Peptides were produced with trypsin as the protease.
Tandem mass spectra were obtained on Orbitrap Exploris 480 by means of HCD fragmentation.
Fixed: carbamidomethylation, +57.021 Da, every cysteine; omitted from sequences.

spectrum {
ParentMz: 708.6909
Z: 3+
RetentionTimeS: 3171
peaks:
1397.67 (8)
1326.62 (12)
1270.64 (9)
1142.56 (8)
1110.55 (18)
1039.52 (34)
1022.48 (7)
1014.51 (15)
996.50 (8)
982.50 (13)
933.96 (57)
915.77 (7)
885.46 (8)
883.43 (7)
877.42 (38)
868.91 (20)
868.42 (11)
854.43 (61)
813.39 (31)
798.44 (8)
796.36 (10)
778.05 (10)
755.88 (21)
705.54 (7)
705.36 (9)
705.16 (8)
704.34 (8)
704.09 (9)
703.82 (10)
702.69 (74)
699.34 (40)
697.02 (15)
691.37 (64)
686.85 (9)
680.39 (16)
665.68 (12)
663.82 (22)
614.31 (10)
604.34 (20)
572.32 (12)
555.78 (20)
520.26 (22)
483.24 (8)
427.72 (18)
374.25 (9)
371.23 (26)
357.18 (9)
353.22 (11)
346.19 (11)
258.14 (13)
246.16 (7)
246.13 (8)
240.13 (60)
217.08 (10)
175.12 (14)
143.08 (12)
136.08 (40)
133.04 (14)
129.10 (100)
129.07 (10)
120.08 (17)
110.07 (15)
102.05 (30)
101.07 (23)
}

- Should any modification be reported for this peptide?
  Negative.

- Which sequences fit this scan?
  {"EKLQDIASEAGQYSTEKAR": "99%"}

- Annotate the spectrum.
  101.07: imm. Q
102.05: a1
129.07: int(AG)
136.08: imm. Y
175.12: y1
217.08: int(SE)
240.13: b2-H2O
246.16: y2
258.14: b2
346.19: y6^2
353.22: b3-H2O
357.18: int(LQD)
371.23: b3
374.25: y3
427.72: y7^2
483.24: y8-NH3^2
520.26: y9^2
555.78: y10^2
604.34: y5
614.31: b5
663.82: y12^2
665.68: y18^3
691.37: y6
699.34: y13^2
702.69: prec-H2O^3
755.88: y14^2
798.44: b7
813.39: y15^2
854.43: y7
868.42: y16-H2O^2
868.91: y16-NH3^2
877.42: y16^2
885.46: b8
933.96: y17^2
982.50: y8
996.50: b9-H2O
1014.51: b9
1022.48: y9-NH3
1039.52: y9
1110.55: y10
1142.56: b11
1326.62: y12
1397.67: y13